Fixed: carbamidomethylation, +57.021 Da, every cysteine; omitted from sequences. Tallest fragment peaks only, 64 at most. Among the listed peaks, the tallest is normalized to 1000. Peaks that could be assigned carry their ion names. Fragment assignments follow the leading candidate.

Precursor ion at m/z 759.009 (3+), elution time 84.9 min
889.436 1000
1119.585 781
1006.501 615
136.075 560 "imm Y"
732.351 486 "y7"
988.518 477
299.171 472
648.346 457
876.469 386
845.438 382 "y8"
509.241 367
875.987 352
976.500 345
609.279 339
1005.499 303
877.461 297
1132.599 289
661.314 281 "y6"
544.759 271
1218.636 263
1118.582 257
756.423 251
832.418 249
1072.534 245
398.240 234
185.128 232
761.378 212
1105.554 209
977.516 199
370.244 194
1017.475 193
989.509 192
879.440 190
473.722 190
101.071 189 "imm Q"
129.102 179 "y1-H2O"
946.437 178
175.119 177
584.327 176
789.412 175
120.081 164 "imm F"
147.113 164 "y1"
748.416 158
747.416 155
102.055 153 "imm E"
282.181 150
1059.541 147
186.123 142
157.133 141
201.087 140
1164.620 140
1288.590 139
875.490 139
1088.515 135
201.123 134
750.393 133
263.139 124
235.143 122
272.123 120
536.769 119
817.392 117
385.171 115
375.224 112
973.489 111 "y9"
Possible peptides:
  GTEFTGGM(+15.99)VGDAYQLAANDDVK | 60%
Likely also present: IANVLEEVPQTFR (2+), giving 175.119: y1, 185.128: b2, 299.171: b3, 398.240: b4, 648.346: y5, 747.416: y6, 1005.499: y8, 1118.582: y9

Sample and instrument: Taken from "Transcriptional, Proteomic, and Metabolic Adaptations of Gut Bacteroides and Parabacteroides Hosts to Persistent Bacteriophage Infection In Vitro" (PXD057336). Digestion: trypsin. Recorded with HCD fragmentation (instrument: Orbitrap Exploris 480).